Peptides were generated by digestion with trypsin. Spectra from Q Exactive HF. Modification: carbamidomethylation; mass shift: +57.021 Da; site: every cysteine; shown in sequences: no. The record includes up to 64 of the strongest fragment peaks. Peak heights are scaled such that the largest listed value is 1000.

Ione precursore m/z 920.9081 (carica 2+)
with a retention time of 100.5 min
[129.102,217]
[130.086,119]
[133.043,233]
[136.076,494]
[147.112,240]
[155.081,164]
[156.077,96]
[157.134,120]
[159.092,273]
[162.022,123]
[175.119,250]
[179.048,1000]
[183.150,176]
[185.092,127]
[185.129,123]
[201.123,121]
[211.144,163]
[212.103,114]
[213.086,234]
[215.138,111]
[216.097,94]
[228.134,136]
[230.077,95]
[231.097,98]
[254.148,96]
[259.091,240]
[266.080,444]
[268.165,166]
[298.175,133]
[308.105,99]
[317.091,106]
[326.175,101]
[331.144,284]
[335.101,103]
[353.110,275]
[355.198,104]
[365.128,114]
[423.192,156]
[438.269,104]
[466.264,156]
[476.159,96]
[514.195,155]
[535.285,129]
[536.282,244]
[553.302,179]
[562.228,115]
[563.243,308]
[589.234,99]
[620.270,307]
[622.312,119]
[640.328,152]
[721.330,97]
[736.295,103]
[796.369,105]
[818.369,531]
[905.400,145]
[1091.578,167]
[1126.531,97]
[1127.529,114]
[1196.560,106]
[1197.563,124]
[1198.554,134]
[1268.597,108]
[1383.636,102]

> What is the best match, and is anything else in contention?
EEFCGLLSSPTGPLSSC
ID confidence: 99%
Competing matches: none

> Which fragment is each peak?
179.048 → y1
266.080 → y2
353.110 → y3
563.243 → y5
620.270 → y6
818.369 → y8
905.400 → y9
259.091 → b2
736.295 → b6
335.101 → y3-H2O
231.097 → a2
268.165 → int GPL
298.175 → int PLS
331.144 → int CGL
355.198 → int GPLS
365.128 → int FCG
466.264 → int PTGPL
133.043 → imm C(cam)

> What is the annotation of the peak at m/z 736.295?
The peak at m/z 736.295 comes from b6, that is, the first 6 residues (EEFCGL), charge 1+.